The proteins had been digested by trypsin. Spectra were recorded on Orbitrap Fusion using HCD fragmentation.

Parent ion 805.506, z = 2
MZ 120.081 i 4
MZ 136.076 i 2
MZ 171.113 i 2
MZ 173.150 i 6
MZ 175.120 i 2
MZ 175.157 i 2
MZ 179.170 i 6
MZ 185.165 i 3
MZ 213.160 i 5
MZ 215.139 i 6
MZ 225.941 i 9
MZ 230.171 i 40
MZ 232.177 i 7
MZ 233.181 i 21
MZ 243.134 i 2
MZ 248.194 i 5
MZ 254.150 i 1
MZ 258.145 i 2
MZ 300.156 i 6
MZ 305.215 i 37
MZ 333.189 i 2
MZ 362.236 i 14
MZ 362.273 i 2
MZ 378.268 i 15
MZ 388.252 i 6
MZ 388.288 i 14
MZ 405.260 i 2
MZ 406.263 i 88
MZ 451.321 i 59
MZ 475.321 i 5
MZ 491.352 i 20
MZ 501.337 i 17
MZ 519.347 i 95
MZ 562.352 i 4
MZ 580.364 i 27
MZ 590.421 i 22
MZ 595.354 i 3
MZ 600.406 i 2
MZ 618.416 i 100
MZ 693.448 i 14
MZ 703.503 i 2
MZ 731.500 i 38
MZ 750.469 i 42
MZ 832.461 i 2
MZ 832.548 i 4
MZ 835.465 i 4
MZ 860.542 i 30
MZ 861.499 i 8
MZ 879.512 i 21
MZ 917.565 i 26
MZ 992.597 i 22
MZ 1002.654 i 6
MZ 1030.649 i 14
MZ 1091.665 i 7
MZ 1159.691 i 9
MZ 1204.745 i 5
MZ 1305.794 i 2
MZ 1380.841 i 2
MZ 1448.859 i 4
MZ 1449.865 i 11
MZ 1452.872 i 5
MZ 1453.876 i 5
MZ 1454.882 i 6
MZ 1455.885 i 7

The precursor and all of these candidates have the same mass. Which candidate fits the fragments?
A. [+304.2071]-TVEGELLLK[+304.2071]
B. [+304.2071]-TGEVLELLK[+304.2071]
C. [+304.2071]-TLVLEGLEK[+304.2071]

Candidate C. Matched b and y ions per candidate: 4 for A, 4 for B and 16 for C.

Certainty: secure, 99%
Explained peaks: {"int GL": 171.113, "int LV-28": 185.165, "int LV": 213.160, "int LE-28": 215.139, "int LE": 243.134, "int LEG": 300.156, "whole tag": 305.215, "a1": 378.268, "b1": 406.263, "y1": 451.321, "a2": 491.352, "b2-18": 501.337, "b2": 519.347, "y2-18": 562.352, "y2": 580.364, "a3": 590.421, "b3-18": 600.406, "b3": 618.416, "y3": 693.448, "a4": 703.503, "b4": 731.500, "y4": 750.469, "a5": 832.548, "b5": 860.542, "y5-18": 861.499, "y5": 879.512, "b6": 917.565, "y6": 992.597, "a7": 1002.654, "b7": 1030.649, "y7": 1091.665, "b8": 1159.691, "y8": 1204.745}